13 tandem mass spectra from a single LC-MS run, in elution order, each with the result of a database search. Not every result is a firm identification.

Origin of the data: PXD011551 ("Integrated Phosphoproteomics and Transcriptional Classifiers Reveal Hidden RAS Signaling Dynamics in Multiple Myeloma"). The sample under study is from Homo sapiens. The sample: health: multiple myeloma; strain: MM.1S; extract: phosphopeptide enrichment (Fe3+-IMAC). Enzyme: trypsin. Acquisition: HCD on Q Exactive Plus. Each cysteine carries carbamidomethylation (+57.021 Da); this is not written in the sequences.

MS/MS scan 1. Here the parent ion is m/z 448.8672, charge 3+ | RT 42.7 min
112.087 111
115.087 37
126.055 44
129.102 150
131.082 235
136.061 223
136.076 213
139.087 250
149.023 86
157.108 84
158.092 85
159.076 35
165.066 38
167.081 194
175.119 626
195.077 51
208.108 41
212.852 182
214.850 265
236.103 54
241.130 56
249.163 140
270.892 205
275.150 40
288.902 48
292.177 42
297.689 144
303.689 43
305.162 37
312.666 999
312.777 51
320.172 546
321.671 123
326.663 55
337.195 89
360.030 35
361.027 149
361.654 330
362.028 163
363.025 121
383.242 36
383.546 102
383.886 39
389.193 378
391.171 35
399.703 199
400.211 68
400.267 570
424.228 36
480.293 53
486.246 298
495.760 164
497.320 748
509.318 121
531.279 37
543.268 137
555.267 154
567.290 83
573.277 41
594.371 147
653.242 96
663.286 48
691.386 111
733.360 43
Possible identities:
  RYS(+79.97)PS(+79.97)PPPKR: high, 99%
Fragment assignments:
112.087 111 imm R-NH3
115.087 37 n/a
126.055 44 n/a
129.102 150 n/a
131.082 235 n/a
136.061 223 n/a
136.076 213 imm Y
139.087 250 n/a
149.023 86 n/a
157.108 84 y1-H2O
158.092 85 y1-NH3
159.076 35 n/a
165.066 38 n/a
167.081 194 n/a
175.119 626 y1
195.077 51 n/a
208.108 41 n/a
212.852 182 n/a
214.850 265 n/a
236.103 54 n/a
241.130 56 n/a
249.163 140 y4^2
270.892 205 n/a
275.150 40 n/a
288.902 48 n/a
292.177 42 a2
297.689 144 y5^2
303.689 43 n/a
305.162 37 n/a
312.666 999 n/a
312.777 51 n/a
320.172 546 b2
321.671 123 n/a
326.663 55 n/a
337.195 89 n/a
360.030 35 n/a
361.027 149 n/a
361.654 330 n/a
362.028 163 n/a
363.025 121 n/a
383.242 36 y3-NH3
383.546 102 n/a
383.886 39 n/a
389.193 378 b3-H3PO4
391.171 35 n/a
399.703 199 n/a
400.211 68 n/a
400.267 570 y3
424.228 36 n/a
480.293 53 y4-NH3
486.246 298 b4-H3PO4
495.760 164 n/a
497.320 748 y4
509.318 121 n/a
531.279 37 n/a
543.268 137 n/a
555.267 154 n/a
567.290 83 n/a
573.277 41 n/a
594.371 147 y5
653.242 96 b5-H3PO4
663.286 48 n/a
691.386 111 n/a
733.360 43 n/a

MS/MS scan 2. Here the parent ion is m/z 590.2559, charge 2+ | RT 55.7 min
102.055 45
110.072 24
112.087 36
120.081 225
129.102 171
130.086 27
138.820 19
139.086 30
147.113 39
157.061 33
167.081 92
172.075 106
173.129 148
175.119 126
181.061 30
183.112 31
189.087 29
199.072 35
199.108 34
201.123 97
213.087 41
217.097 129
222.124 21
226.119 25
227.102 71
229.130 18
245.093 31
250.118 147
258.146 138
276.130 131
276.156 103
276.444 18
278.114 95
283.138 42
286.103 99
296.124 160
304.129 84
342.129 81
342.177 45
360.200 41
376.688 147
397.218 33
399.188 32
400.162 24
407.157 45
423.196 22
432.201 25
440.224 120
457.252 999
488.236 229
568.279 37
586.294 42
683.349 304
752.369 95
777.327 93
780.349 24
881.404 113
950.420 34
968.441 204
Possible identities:
  ISES(+79.97)PEPGQR: high, 99%
Fragment assignments:
102.055 45 imm E
110.072 24 n/a
112.087 36 imm R-NH3
120.081 225 n/a
129.102 171 n/a
130.086 27 n/a
138.820 19 n/a
139.086 30 n/a
147.113 39 n/a
157.061 33 n/a
167.081 92 n/a
172.075 106 n/a
173.129 148 a2
175.119 126 y1
181.061 30 n/a
183.112 31 b2-H2O
189.087 29 n/a
199.072 35 n/a
199.108 34 PE-CO internal
201.123 97 b2
213.087 41 n/a
217.097 129 n/a
222.124 21 n/a
226.119 25 n/a
227.102 71 PE internal
229.130 18 n/a
245.093 31 n/a
250.118 147 n/a
258.146 138 n/a
276.130 131 n/a
276.156 103 n/a
276.444 18 n/a
278.114 95 n/a
283.138 42 PGQ internal
286.103 99 n/a
296.124 160 n/a
304.129 84 n/a
342.129 81 n/a
342.177 45 y6^2
360.200 41 y3
376.688 147 y7-H3PO4^2
397.218 33 n/a
399.188 32 b4-H3PO4
400.162 24 n/a
407.157 45 n/a
423.196 22 n/a
432.201 25 n/a
440.224 120 y4-NH3
457.252 999 y4
488.236 229 n/a
568.279 37 y5-H2O
586.294 42 y5
683.349 304 y6
752.369 95 y7-H3PO4
777.327 93 n/a
780.349 24 n/a
881.404 113 y8-H3PO4
950.420 34 n/a
968.441 204 y9-H3PO4

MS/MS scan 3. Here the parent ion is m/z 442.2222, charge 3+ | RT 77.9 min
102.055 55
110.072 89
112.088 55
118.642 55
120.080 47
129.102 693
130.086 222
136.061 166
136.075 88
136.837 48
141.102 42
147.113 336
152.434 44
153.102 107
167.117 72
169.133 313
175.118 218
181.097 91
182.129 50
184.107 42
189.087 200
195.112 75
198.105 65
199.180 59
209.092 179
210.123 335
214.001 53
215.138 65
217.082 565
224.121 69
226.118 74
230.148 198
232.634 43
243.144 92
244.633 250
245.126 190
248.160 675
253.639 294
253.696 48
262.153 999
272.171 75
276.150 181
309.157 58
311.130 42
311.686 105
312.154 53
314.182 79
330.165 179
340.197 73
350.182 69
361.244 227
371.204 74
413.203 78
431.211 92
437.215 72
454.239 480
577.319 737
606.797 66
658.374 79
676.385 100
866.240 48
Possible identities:
  NKAGT(+79.97)PVSELTK: high, 99%
Fragment assignments:
102.055 55 imm E
110.072 89 n/a
112.088 55 n/a
118.642 55 n/a
120.080 47 n/a
129.102 693 y1-H2O
130.086 222 y1-NH3
136.061 166 n/a
136.075 88 n/a
136.837 48 n/a
141.102 42 n/a
147.113 336 y1
152.434 44 n/a
153.102 107 n/a
167.117 72 n/a
169.133 313 n/a
175.118 218 n/a
181.097 91 n/a
182.129 50 n/a
184.107 42 n/a
189.087 200 n/a
195.112 75 n/a
198.105 65 n/a
199.180 59 n/a
209.092 179 n/a
210.123 335 n/a
214.001 53 n/a
215.138 65 n/a
217.082 565 n/a
224.121 69 n/a
226.118 74 b2-NH3
230.148 198 y2-H2O
232.634 43 n/a
243.144 92 b2
244.633 250 n/a
245.126 190 n/a
248.160 675 y2
253.639 294 n/a
253.696 48 n/a
262.153 999 n/a
272.171 75 n/a
276.150 181 b6-H3PO4^2
309.157 58 n/a
311.130 42 n/a
311.686 105 n/a
312.154 53 SEL-H2O internal
314.182 79 b3
330.165 179 SEL internal
340.197 73 n/a
350.182 69 n/a
361.244 227 y3
371.204 74 b4
413.203 78 PVSE internal
431.211 92 SELT internal
437.215 72 n/a
454.239 480 b5-H3PO4
577.319 737 y5
606.797 66 n/a
658.374 79 y6-H2O
676.385 100 y6
866.240 48 n/a

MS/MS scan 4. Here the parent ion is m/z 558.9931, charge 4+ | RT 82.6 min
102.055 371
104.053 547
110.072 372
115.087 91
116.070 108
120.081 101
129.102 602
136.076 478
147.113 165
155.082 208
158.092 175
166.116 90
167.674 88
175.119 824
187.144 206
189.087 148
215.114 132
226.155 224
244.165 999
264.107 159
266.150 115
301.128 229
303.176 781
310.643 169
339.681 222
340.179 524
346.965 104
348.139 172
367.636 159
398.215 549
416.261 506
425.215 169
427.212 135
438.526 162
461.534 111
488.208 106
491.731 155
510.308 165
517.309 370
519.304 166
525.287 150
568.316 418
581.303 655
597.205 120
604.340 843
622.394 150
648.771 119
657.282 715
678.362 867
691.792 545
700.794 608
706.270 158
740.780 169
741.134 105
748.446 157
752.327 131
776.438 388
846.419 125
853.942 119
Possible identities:
  RNS(+79.97)YRGHESEDSMSTLAGR: high, 98%
Fragment assignments:
102.055 371 imm E
104.053 547 imm M
110.072 372 imm H
115.087 91 n/a
116.070 108 n/a
120.081 101 n/a
129.102 602 n/a
136.076 478 imm Y
147.113 165 n/a
155.082 208 n/a
158.092 175 y1-NH3
166.116 90 n/a
167.674 88 n/a
175.119 824 y1
187.144 206 n/a
189.087 148 ST internal
215.114 132 y2-NH3
226.155 224 n/a
244.165 999 n/a
264.107 159 n/a
266.150 115 n/a
301.128 229 n/a
303.176 781 y3
310.643 169 n/a
339.681 222 n/a
340.179 524 n/a
346.965 104 n/a
348.139 172 n/a
367.636 159 n/a
398.215 549 n/a
416.261 506 y4
425.215 169 n/a
427.212 135 b7-H3PO4^2
438.526 162 n/a
461.534 111 n/a
488.208 106 n/a
491.731 155 b8-H3PO4^2
510.308 165 n/a
517.309 370 y5
519.304 166 n/a
525.287 150 n/a
568.316 418 n/a
581.303 655 n/a
597.205 120 n/a
604.340 843 y6
622.394 150 n/a
648.771 119 n/a
657.282 715 b11-H3PO4^2
678.362 867 n/a
691.792 545 n/a
700.794 608 b12-H3PO4^2
706.270 158 b11^2
740.780 169 b12-H2O^2
741.134 105 n/a
748.446 157 n/a
752.327 131 n/a
776.438 388 n/a
846.419 125 n/a
853.942 119 n/a

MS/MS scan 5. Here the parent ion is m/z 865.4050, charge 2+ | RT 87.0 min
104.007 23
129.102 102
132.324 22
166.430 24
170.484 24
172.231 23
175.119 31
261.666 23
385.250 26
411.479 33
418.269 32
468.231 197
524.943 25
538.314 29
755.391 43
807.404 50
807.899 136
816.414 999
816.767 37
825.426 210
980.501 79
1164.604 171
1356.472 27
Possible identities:
  NRAGS(+79.97)PSPQPSGELPR: fairly high, 85%
Fragment assignments:
104.007 23 n/a
129.102 102 n/a
132.324 22 n/a
166.430 24 n/a
170.484 24 n/a
172.231 23 n/a
175.119 31 y1
261.666 23 n/a
385.250 26 y3
411.479 33 n/a
418.269 32 n/a
468.231 197 b5-H3PO4
524.943 25 n/a
538.314 29 n/a
755.391 43 y7
807.404 50 n/a
807.899 136 n/a
816.414 999 prec-H3PO4^2
816.767 37 n/a
825.426 210 n/a
980.501 79 y9
1164.604 171 y11
1356.472 27 n/a

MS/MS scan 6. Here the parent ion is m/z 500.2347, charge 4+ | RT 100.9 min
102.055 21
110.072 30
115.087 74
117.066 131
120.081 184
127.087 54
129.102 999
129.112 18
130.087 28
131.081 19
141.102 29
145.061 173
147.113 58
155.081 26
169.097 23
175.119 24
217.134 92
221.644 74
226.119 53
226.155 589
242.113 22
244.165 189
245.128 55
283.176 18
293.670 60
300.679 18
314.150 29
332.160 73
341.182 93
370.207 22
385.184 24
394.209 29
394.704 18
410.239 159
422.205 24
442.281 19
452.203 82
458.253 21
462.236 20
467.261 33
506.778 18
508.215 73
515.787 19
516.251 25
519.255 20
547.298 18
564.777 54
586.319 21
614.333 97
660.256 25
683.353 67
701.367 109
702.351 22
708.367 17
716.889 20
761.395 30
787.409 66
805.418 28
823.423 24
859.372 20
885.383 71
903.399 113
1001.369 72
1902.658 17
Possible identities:
  SGPKPFSAPKPQTS(+79.97)PS(+79.97)PK: medium, 80%
  SGPKPFSAPKPQT(+79.97)SPS(+79.97)PK: very low, 15%
Same sequence; the site is what is uncertain.
Fragment assignments, assuming the first:
102.055 21 n/a
110.072 30 n/a
115.087 74 n/a
117.066 131 a2
120.081 184 imm F
127.087 54 n/a
129.102 999 y1-H2O
129.112 18 n/a
130.087 28 y1-NH3
131.081 19 n/a
141.102 29 n/a
145.061 173 b2
147.113 58 y1
155.081 26 n/a
169.097 23 n/a
175.119 24 n/a
217.134 92 n/a
221.644 74 n/a
226.119 53 n/a
226.155 589 y2-H2O
242.113 22 b3
244.165 189 y2
245.128 55 n/a
283.176 18 GPK internal
293.670 60 n/a
300.679 18 n/a
314.150 29 PFS-H2O internal
332.160 73 PFS internal
341.182 93 n/a
370.207 22 b4
385.184 24 n/a
394.209 29 n/a
394.704 18 n/a
410.239 159 y4-H3PO4
422.205 24 n/a
442.281 19 n/a
452.203 82 y8-H3PO4^2
458.253 21 n/a
462.236 20 n/a
467.261 33 b5
506.778 18 n/a
508.215 73 y4
515.787 19 n/a
516.251 25 y9-H3PO4^2
519.255 20 n/a
547.298 18 n/a
564.777 54 y10-H3PO4^2
586.319 21 n/a
614.333 97 b6
660.256 25 n/a
683.353 67 b7-H2O
701.367 109 b7
702.351 22 n/a
708.367 17 n/a
716.889 20 n/a
761.395 30 n/a
787.409 66 n/a
805.418 28 n/a
823.423 24 n/a
859.372 20 n/a
885.383 71 n/a
903.399 113 y8-H3PO4
1001.369 72 y8
1902.658 17 n/a

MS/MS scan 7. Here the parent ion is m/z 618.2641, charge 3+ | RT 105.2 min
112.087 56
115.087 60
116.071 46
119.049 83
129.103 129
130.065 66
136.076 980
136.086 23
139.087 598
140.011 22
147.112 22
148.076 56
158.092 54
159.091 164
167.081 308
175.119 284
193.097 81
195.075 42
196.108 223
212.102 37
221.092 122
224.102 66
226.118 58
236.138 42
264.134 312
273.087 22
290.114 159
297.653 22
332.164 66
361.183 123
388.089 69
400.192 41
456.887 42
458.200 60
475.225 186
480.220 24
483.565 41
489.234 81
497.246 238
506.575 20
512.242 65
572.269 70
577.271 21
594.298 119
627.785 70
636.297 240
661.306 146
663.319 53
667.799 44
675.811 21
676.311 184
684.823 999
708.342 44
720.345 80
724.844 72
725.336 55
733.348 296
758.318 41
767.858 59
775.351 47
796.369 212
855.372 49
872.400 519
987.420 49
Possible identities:
  YGS(+79.97)PPQRDPNWNGER: high, 99%
Fragment assignments:
112.087 56 imm R-NH3
115.087 60 n/a
116.071 46 n/a
119.049 83 n/a
129.103 129 n/a
130.065 66 n/a
136.076 980 imm Y
136.086 23 n/a
139.087 598 n/a
140.011 22 n/a
147.112 22 n/a
148.076 56 n/a
158.092 54 y1-NH3
159.091 164 imm W
167.081 308 n/a
175.119 284 y1
193.097 81 a2
195.075 42 n/a
196.108 223 n/a
212.102 37 PN internal
221.092 122 b2
224.102 66 n/a
226.118 58 PQ internal
236.138 42 n/a
264.134 312 n/a
273.087 22 n/a
290.114 159 b3-H3PO4
297.653 22 n/a
332.164 66 n/a
361.183 123 y3
388.089 69 b3
400.192 41 QRD internal
456.887 42 n/a
458.200 60 y4-NH3
475.225 186 y4
480.220 24 n/a
483.565 41 n/a
489.234 81 y12^3
497.246 238 PQRD internal
506.575 20 n/a
512.242 65 n/a
572.269 70 y9^2
577.271 21 n/a
594.298 119 PPQRD internal
627.785 70 y10-NH3^2
636.297 240 y10^2
661.306 146 y5
663.319 53 n/a
667.799 44 n/a
675.811 21 y11-H2O^2
676.311 184 y11-NH3^2
684.823 999 y11^2
708.342 44 PQRDPN internal
720.345 80 n/a
724.844 72 y12-NH3^2
725.336 55 n/a
733.348 296 y12^2
758.318 41 y6-NH3
767.858 59 y13-H3PO4^2
775.351 47 y6
796.369 212 y14-H3PO4^2
855.372 49 y7-NH3
872.400 519 y7
987.420 49 y8

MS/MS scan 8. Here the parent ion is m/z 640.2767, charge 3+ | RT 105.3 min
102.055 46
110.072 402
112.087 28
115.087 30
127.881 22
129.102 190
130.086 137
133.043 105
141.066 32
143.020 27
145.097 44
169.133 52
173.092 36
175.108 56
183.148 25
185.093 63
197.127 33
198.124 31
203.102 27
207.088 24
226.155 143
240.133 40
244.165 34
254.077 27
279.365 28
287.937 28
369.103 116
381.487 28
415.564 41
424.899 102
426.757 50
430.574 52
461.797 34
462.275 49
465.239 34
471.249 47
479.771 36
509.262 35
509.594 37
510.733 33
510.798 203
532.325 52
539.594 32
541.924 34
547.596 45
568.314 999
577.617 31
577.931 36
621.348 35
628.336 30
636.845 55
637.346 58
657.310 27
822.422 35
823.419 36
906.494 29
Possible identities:
  DRRPLLTAPDHCS(+79.97)DDA: fairly high, 90%
Fragment assignments:
102.055 46 n/a
110.072 402 imm H
112.087 28 imm R-NH3
115.087 30 n/a
127.881 22 n/a
129.102 190 n/a
130.086 137 n/a
133.043 105 imm C(cam)
141.066 32 n/a
143.020 27 n/a
145.097 44 TA-CO internal
169.133 52 n/a
173.092 36 TA internal
175.108 56 n/a
183.148 25 n/a
185.093 63 n/a
197.127 33 n/a
198.124 31 n/a
203.102 27 n/a
207.088 24 n/a
226.155 143 n/a
240.133 40 n/a
244.165 34 n/a
254.077 27 n/a
279.365 28 n/a
287.937 28 n/a
369.103 116 n/a
381.487 28 n/a
415.564 41 n/a
424.899 102 n/a
426.757 50 b7^2
430.574 52 n/a
461.797 34 n/a
462.275 49 b8^2
465.239 34 n/a
471.249 47 n/a
479.771 36 n/a
509.262 35 n/a
509.594 37 n/a
510.733 33 n/a
510.798 203 b9^2
532.325 52 n/a
539.594 32 n/a
541.924 34 n/a
547.596 45 n/a
568.314 999 b10^2
577.617 31 n/a
577.931 36 n/a
621.348 35 b5-NH3
628.336 30 b11-NH3^2
636.845 55 b11^2
637.346 58 b11^2 iso1
657.310 27 n/a
822.422 35 n/a
823.419 36 n/a
906.494 29 n/a

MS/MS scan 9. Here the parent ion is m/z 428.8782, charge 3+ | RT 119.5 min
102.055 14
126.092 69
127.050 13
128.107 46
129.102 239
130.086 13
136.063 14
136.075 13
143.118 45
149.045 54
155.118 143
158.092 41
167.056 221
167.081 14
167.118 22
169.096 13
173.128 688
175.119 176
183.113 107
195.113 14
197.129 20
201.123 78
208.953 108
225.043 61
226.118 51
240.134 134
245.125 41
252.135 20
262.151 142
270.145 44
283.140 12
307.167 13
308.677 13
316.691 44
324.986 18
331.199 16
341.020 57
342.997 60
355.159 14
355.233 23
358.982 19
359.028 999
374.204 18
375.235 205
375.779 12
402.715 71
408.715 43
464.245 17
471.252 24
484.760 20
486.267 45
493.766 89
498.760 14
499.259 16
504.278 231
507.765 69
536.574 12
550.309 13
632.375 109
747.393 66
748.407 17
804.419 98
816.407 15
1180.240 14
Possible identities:
  SLS(+79.97)LGDKEISR: high, 99%
Fragment assignments:
102.055 14 imm E
126.092 69 n/a
127.050 13 n/a
128.107 46 n/a
129.102 239 n/a
130.086 13 n/a
136.063 14 n/a
136.075 13 n/a
143.118 45 n/a
149.045 54 n/a
155.118 143 n/a
158.092 41 y1-NH3
167.056 221 n/a
167.081 14 n/a
167.118 22 n/a
169.096 13 n/a
173.128 688 a2
175.119 176 y1
183.113 107 b2-H2O
195.113 14 n/a
197.129 20 n/a
201.123 78 b2
208.953 108 n/a
225.043 61 n/a
226.118 51 n/a
240.134 134 n/a
245.125 41 y2-NH3
252.135 20 n/a
262.151 142 y2
270.145 44 b3-H3PO4
283.140 12 n/a
307.167 13 n/a
308.677 13 n/a
316.691 44 y5^2
324.986 18 n/a
331.199 16 n/a
341.020 57 n/a
342.997 60 n/a
355.159 14 n/a
355.233 23 n/a
358.982 19 n/a
359.028 999 n/a
374.204 18 y6^2
375.235 205 y3
375.779 12 n/a
402.715 71 y7^2
408.715 43 n/a
464.245 17 n/a
471.252 24 n/a
484.760 20 n/a
486.267 45 y4-H2O
493.766 89 y9-H3PO4^2
498.760 14 n/a
499.259 16 n/a
504.278 231 y4
507.765 69 n/a
536.574 12 n/a
550.309 13 y10-H3PO4^2
632.375 109 y5
747.393 66 y6
748.407 17 n/a
804.419 98 y7
816.407 15 n/a
1180.240 14 n/a

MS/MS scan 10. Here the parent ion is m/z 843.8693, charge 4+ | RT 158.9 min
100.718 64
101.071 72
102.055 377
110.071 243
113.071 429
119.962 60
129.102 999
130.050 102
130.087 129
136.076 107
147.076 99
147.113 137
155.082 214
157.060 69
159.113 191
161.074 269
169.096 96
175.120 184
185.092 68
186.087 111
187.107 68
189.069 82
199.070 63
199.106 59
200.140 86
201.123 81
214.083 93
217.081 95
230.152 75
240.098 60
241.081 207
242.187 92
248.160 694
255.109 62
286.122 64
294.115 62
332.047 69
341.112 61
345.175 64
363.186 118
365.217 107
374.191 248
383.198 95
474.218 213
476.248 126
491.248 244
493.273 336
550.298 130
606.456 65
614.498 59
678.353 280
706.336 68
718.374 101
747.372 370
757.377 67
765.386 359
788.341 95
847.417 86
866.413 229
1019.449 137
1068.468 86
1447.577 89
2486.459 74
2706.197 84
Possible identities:
  GMPPGLQGQSVSSGSSEIKS(+79.97)DDEGDENLQDTK: medium, 75%
Fragment assignments:
100.718 64 n/a
101.071 72 imm Q
102.055 377 imm E
110.071 243 n/a
113.071 429 n/a
119.962 60 n/a
129.102 999 y1-H2O
130.050 102 n/a
130.087 129 y1-NH3
136.076 107 n/a
147.076 99 n/a
147.113 137 y1
155.082 214 n/a
157.060 69 n/a
159.113 191 n/a
161.074 269 a2
169.096 96 n/a
175.120 184 n/a
185.092 68 n/a
186.087 111 n/a
187.107 68 n/a
189.069 82 b2
199.070 63 n/a
199.106 59 n/a
200.140 86 n/a
201.123 81 n/a
214.083 93 n/a
217.081 95 n/a
230.152 75 y2-H2O
240.098 60 n/a
241.081 207 n/a
242.187 92 n/a
248.160 694 y2
255.109 62 n/a
286.122 64 b3
294.115 62 n/a
332.047 69 n/a
341.112 61 n/a
345.175 64 y3-H2O
363.186 118 y3
365.217 107 PPGL internal
374.191 248 n/a
383.198 95 n/a
474.218 213 y4-NH3
476.248 126 n/a
491.248 244 y4
493.273 336 n/a
550.298 130 PPGLQG internal
606.456 65 n/a
614.498 59 n/a
678.353 280 n/a
706.336 68 n/a
718.374 101 y6
747.372 370 n/a
757.377 67 n/a
765.386 359 n/a
788.341 95 y14-H3PO4^2
847.417 86 y7
866.413 229 b9
1019.449 137 n/a
1068.468 86 y20-H3PO4^2
1447.577 89 y13-H3PO4
2486.459 74 n/a
2706.197 84 n/a

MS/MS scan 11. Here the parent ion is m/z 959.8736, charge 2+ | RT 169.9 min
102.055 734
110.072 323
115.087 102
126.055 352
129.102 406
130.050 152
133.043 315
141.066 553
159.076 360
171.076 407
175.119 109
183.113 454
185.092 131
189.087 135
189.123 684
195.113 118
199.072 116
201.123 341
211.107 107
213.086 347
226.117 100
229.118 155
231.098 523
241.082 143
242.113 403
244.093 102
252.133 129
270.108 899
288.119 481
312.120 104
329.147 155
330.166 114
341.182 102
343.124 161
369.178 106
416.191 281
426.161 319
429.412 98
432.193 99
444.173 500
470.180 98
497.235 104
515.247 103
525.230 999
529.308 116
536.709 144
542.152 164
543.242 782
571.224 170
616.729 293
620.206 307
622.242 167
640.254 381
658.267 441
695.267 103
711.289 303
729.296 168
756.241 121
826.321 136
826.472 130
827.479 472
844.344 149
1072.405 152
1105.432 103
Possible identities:
  TS(+79.97)ASDVDADNNCLGTEVA: low, 55%
  TSAS(+79.97)DVDADNNCLGTEVA: very low, 25%
  T(+79.97)SASDVDADNNCLGTEVA: very low, 15%
Same sequence; the site is what is uncertain.
Fragment assignments, assuming the first:
102.055 734 imm E
110.072 323 n/a
115.087 102 n/a
126.055 352 n/a
129.102 406 n/a
130.050 152 n/a
133.043 315 imm C(cam)
141.066 553 n/a
159.076 360 n/a
171.076 407 b2-H3PO4
175.119 109 n/a
183.113 454 n/a
185.092 131 n/a
189.087 135 n/a
189.123 684 y2
195.113 118 n/a
199.072 116 n/a
201.123 341 n/a
211.107 107 n/a
213.086 347 n/a
226.117 100 n/a
229.118 155 n/a
231.098 523 n/a
241.082 143 n/a
242.113 403 b3-H3PO4
244.093 102 n/a
252.133 129 n/a
270.108 899 GTE-H2O internal
288.119 481 GTE internal
312.120 104 n/a
329.147 155 b4-H3PO4
330.166 114 TEV internal
341.182 102 n/a
343.124 161 n/a
369.178 106 n/a
416.191 281 n/a
426.161 319 n/a
429.412 98 n/a
432.193 99 CLGT internal
444.173 500 b5-H3PO4
470.180 98 n/a
497.235 104 n/a
515.247 103 n/a
525.230 999 n/a
529.308 116 n/a
536.709 144 n/a
542.152 164 b5
543.242 782 b6-H3PO4
571.224 170 n/a
616.729 293 n/a
620.206 307 n/a
622.242 167 n/a
640.254 381 n/a
658.267 441 b7-H3PO4
695.267 103 n/a
711.289 303 n/a
729.296 168 b8-H3PO4
756.241 121 b7
826.321 136 n/a
826.472 130 n/a
827.479 472 n/a
844.344 149 b9-H3PO4
1072.405 152 b11-H3PO4
1105.432 103 n/a

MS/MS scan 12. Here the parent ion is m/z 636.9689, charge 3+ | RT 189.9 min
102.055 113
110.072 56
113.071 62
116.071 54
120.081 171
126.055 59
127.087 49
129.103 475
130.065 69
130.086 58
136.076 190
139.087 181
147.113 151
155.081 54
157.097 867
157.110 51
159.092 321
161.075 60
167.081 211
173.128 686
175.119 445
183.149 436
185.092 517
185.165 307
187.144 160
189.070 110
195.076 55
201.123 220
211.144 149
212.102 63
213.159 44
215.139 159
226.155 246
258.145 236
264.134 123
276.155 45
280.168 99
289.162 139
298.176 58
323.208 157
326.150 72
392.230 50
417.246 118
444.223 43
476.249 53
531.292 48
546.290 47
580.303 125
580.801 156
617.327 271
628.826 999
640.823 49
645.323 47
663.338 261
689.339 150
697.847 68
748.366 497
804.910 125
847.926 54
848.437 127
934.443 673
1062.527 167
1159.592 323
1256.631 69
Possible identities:
  SPITSS(+79.97)PPKWMAEIER: fairly high, 95%
Fragment assignments:
102.055 113 imm E
110.072 56 n/a
113.071 62 n/a
116.071 54 n/a
120.081 171 n/a
126.055 59 n/a
127.087 49 n/a
129.103 475 n/a
130.065 69 n/a
130.086 58 n/a
136.076 190 n/a
139.087 181 n/a
147.113 151 n/a
155.081 54 n/a
157.097 867 a2
157.110 51 y1-H2O
159.092 321 imm W
161.075 60 n/a
167.081 211 b2-H2O
173.128 686 n/a
175.119 445 y1
183.149 436 PI-CO internal
185.092 517 b2
185.165 307 n/a
187.144 160 IT-CO internal
189.070 110 n/a
195.076 55 n/a
201.123 220 n/a
211.144 149 PI internal
212.102 63 n/a
213.159 44 n/a
215.139 159 IT internal
226.155 246 PK internal
258.145 236 n/a
264.134 123 n/a
276.155 45 n/a
280.168 99 b3-H2O
289.162 139 n/a
298.176 58 b3
323.208 157 PPK internal
326.150 72 n/a
392.230 50 n/a
417.246 118 y3
444.223 43 n/a
476.249 53 n/a
531.292 48 n/a
546.290 47 y4
580.303 125 y9^2
580.801 156 y9^2 iso1
617.327 271 y5
628.826 999 y10^2
640.823 49 n/a
645.323 47 n/a
663.338 261 y11-H3PO4^2
689.339 150 n/a
697.847 68 b13-H3PO4^2
748.366 497 y6
804.910 125 n/a
847.926 54 n/a
848.437 127 n/a
934.443 673 y7
1062.527 167 n/a
1159.592 323 y9
1256.631 69 n/a

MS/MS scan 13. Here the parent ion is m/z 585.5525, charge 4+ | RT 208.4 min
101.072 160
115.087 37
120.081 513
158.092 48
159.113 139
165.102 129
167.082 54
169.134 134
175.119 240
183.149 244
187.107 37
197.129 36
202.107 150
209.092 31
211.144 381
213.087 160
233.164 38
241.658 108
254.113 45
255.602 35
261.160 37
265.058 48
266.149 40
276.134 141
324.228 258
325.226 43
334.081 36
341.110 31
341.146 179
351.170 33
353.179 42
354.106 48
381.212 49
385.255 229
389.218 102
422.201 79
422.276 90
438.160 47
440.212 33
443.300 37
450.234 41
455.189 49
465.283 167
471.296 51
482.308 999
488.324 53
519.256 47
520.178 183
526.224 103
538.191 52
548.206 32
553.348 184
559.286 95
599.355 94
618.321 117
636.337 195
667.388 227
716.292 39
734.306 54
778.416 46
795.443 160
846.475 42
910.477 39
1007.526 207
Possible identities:
  SVS(+79.97)PSPVPLLFQPDQNAPPIR: fairly high, 95%
Fragment assignments:
101.072 160 imm Q
115.087 37 n/a
120.081 513 imm F
158.092 48 y1-NH3
159.113 139 a2
165.102 129 n/a
167.082 54 n/a
169.134 134 PV-CO internal
175.119 240 y1
183.149 244 PL-CO internal
187.107 37 b2
197.129 36 PV internal
202.107 150 n/a
209.092 31 n/a
211.144 381 PL internal
213.087 160 PD internal
233.164 38 LF-CO internal
241.658 108 y4^2
254.113 45 n/a
255.602 35 n/a
261.160 37 LF internal
265.058 48 S(+79.97)P internal
266.149 40 APP internal
276.134 141 FQ internal
324.228 258 PLL internal
325.226 43 n/a
334.081 36 n/a
341.110 31 n/a
341.146 179 QPD internal
351.170 33 n/a
353.179 42 b4-H3PO4
354.106 48 b3
381.212 49 PSPV internal
385.255 229 y3
389.218 102 LFQ internal
422.201 79 n/a
422.276 90 n/a
438.160 47 n/a
440.212 33 b5-H3PO4
443.300 37 n/a
450.234 41 n/a
455.189 49 PDQN internal
465.283 167 y4-NH3
471.296 51 PLLF internal
482.308 999 y4
488.324 53 n/a
519.256 47 n/a
520.178 183 b5-H2O
526.224 103 PDQNA internal
538.191 52 b5
548.206 32 n/a
553.348 184 y5
559.286 95 y10-H2O^2
599.355 94 PLLFQ internal
618.321 117 n/a
636.337 195 b7-H3PO4
667.388 227 y6
716.292 39 n/a
734.306 54 b7
778.416 46 y7-NH3
795.443 160 y7
846.475 42 b9-H3PO4
910.477 39 y8
1007.526 207 y9